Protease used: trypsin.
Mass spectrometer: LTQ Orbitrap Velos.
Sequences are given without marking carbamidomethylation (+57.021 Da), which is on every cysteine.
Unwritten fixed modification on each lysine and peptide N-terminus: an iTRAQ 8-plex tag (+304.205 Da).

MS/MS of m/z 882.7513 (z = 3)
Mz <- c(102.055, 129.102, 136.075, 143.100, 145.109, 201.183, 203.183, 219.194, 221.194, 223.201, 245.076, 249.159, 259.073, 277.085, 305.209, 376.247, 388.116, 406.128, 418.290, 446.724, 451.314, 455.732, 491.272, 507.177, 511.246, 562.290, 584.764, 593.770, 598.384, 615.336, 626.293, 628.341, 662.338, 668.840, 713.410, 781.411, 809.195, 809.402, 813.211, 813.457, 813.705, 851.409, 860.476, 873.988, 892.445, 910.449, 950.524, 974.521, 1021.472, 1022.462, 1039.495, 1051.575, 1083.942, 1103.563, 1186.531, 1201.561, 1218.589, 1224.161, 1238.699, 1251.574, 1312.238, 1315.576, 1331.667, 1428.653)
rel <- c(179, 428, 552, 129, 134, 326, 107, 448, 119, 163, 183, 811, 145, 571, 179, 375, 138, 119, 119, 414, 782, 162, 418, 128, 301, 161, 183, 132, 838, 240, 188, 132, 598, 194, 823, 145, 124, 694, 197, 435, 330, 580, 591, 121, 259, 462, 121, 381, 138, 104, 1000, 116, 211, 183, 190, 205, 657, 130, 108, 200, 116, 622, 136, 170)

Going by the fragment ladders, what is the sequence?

Taking the precursor at m/z 882.7513 with its charge of 3+, we get a neutral mass of 2645.232 Da.

y ladder as read from the C-terminus, with water plus a proton (19.018) as the base:
y1 451.314: +432.296 = K(+304.21)
y2 598.384: +147.070 = F
y3 713.410: +115.026 = D
y4 860.476: +147.066 = F
y5 974.521: +114.045 = N
y6 1103.563: +129.042 = E
y7 1218.589: +115.026 = D
y8 1331.667: +113.078 = L/I
MH+ - last y ion: 1314.57 = an unassigned stretch

b ions read from the N-terminal end; the starting point is a proton (1.007):
b1 376.247: +375.240 = A with the terminal +304.21
b2 491.272: +115.025 = D
b4 662.338: +171.066 = possibly G + N
b5 809.402: +147.064 = F
b6 910.449: +101.047 = T
b7 1039.495: +129.046 = E
b8 1186.531: +147.036 = M(+15.99)
b9 1315.576: +129.045 = E
b10 1428.653: +113.077 = L/I

These singly charged ions give only part of the sequence: AD[171.066 Da]FTEM[Oxidation]ELDENFDFK. Read L as L or I.

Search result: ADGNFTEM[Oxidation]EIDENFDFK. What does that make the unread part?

- GN: calculated 171.064, observed 171.066
Its calculated mass is 2645.242 Da, and the precursor gives 2645.232.

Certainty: very high, 99%
Peak annotations: b7 at 1039.495, y2 at 598.384, y3 at 713.410, y1 at 451.314, b5 at 809.402, y7 at 1218.589, b9 at 1315.576, b4 at 662.338, y4 at 860.476, internal EM[Oxidation] at 277.085, b6 at 910.449, b2 at 491.272, y5 at 974.521, b1 at 376.247, b6-H2O at 892.445, y7-NH3 at 1201.561, b9-CH4SO at 1251.574, b8 at 1186.531, internal DE at 245.076, y6 at 1103.563, imm(E) at 102.055, whole tag at 305.209, b10 at 1428.653, a5 at 781.411, internal EM[Oxidation]-H2O at 259.073, internal EM[Oxidation]E-H2O at 388.116, y8 at 1331.667, internal TEM[Oxidation]E at 507.177, internal EM[Oxidation]E at 406.128, b7-NH3 at 1022.462